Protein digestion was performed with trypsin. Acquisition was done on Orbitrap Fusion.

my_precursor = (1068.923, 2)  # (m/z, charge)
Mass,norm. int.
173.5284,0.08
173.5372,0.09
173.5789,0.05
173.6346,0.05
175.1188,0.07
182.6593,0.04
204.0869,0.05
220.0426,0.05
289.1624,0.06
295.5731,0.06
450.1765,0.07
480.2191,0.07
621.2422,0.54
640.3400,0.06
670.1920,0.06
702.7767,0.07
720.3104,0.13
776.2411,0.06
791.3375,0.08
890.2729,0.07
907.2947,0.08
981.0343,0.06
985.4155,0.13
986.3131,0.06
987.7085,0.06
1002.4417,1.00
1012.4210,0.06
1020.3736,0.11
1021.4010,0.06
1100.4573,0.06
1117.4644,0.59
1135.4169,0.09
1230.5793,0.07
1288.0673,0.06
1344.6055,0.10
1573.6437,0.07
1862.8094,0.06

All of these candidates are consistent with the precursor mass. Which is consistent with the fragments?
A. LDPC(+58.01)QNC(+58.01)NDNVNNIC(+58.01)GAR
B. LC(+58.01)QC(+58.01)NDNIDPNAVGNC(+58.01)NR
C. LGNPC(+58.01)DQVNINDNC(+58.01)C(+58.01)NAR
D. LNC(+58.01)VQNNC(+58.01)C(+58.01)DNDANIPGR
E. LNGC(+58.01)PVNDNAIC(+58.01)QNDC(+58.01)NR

The peptide is LC(+58.01)QC(+58.01)NDNIDPNAVGNC(+58.01)NR (B). b and y ions matched in the spectrum: 1 for A, 13 for B, 1 for C, 1 for D and 4 for E.

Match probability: 99%
Fragment annotation: 175.1188 y1, 289.1624 y2, 450.1765 y3, 621.2422 y5, 720.3104 y6, 791.3375 y7, 1002.4417 y9, 1117.4644 y10, 1344.6055 y12, 907.2947 b7, 1020.3736 b8, 1135.4169 b9, 1573.6437 b14, 985.4155 y9-NH3, 1100.4573 y10-NH3, 890.2729 b7-NH3